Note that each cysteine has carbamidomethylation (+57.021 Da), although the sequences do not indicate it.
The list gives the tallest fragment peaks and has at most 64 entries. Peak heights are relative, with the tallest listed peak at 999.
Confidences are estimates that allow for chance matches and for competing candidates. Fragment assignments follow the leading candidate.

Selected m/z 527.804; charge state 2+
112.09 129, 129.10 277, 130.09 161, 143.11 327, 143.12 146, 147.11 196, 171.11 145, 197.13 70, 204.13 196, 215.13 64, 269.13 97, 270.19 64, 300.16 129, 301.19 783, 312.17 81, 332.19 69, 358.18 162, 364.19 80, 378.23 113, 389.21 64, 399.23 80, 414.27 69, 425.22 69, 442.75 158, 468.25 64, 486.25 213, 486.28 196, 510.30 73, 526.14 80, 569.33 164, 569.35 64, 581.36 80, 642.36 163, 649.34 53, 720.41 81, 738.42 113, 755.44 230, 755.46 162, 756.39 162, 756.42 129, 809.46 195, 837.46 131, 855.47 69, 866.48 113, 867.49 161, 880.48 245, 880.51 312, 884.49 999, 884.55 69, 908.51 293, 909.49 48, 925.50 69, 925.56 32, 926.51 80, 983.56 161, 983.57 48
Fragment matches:
147.11,y(1) +K
332.19,y(4) +GGA
389.21,y(5) +G
486.28,y(6) +P
642.36,y(7) +R
755.46,y(8) +L
378.23,y(8)^2+
884.49,y(9) +E
442.75,y(9)^2+
983.57,y(10) +V
171.11,b(2) +AV
300.16,b(3) +E
569.33,b(5) +LR
837.46,b(9)
908.51,b(10) +A
129.10,y(1)-H2O
130.09,y(1)-NH3
738.42,y(8)-NH3
866.48,y(9)-H2O
867.49,y(9)-NH3
649.34,b(6)-NH3
143.11,a(2)
809.46,a(9)
880.51,a(10)
269.13,internal-PGGG
270.19,internal-LR
112.09,imm R-NH3
909.49,b(10) M+1
Top candidate: AVELRPGGGAK
Probability correct: 0.99
Elemental formula: C45H79N15O14 | Monoisotopic mass: 1053.5931 Da | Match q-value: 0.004 | Termini: one end was not made by the enzyme

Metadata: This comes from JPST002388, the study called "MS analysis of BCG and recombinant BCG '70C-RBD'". The sample: organism: Mycobacterium bovis BCG; medium: Sauton medium; extract: SDS-PAGE gel band, in-gel trypsin digest. Protease used: trypsin. Spectra were acquired on TripleTOF 5600.